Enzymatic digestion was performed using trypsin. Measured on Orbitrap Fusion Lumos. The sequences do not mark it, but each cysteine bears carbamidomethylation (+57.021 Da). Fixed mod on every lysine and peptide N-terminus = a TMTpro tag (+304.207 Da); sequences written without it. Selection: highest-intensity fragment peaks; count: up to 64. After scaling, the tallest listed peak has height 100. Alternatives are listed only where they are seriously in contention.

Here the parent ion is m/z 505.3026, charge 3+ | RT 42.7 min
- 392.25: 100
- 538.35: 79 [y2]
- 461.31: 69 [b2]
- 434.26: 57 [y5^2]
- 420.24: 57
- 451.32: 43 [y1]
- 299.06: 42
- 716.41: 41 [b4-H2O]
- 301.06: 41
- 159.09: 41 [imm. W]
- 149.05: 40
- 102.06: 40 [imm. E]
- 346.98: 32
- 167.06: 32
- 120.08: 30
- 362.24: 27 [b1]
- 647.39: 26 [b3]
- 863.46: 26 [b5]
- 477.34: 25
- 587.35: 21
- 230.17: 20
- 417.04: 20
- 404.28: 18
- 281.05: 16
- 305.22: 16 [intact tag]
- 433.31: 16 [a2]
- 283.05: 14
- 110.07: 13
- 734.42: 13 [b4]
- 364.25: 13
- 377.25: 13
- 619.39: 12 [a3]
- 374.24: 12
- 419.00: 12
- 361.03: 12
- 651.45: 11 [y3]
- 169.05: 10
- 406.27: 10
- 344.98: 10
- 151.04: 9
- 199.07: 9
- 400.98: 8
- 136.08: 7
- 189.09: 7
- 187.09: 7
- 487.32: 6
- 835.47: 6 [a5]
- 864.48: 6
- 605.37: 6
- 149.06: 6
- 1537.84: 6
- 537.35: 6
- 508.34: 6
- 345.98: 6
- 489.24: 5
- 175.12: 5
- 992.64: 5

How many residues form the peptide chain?
It has 8 residues.

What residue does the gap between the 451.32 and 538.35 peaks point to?
It works out to 87.03, which fits serine (S) (residue mass 87.03).

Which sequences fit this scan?
#1 GVWSELSK (very high)

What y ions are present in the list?
y1, y2, y3 and y5.

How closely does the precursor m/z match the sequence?
The theoretical value, m/z 505.3005, yields a relative error of +4.1 ppm.